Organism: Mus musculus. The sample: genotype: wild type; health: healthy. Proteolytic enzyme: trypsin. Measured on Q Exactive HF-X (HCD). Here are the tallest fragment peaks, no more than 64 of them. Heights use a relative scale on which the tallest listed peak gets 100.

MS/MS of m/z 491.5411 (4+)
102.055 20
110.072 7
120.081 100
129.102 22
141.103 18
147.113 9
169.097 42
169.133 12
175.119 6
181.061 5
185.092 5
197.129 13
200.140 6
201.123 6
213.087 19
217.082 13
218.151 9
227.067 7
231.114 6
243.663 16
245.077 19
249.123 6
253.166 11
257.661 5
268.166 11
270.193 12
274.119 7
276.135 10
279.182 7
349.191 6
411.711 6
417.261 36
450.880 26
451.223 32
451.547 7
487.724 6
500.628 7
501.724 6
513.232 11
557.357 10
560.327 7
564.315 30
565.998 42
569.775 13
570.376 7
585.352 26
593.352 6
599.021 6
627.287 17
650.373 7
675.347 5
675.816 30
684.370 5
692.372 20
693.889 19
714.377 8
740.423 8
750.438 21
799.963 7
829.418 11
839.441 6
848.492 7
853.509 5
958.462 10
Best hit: PAVPVLSNHRPPQPLKGR
Match confidence: 99%
Also possible: none found
Modifications: none
Molecular formula: C88H147N29O22
Intensity explained: 23%
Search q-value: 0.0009
Protein match: Carbonic anhydrase 1 (Ca1, P13634)
Protein's organism: Mus musculus
Measured neutral mass: 1962.135 Da
Cleavage: one end was not made by the enzyme
Stretches of unproven order: P1-A2, H9-Q13, P14-G17
Peak identities: 110.072 -> immonium H; 141.103 -> a(2); 169.097 -> b(2); 175.119 -> y(1); 268.166 -> b(3); 500.628 -> y(13)^3+; 565.998 -> y(15)^3+; 570.376 -> y(5); 593.352 -> y(10)^2+; 599.021 -> y(16)^3+; 650.373 -> y(11)^2+; 693.889 -> y(12)^2+; 750.438 -> y(13)^2+; 799.963 -> y(14)^2+; 848.492 -> y(15)^2+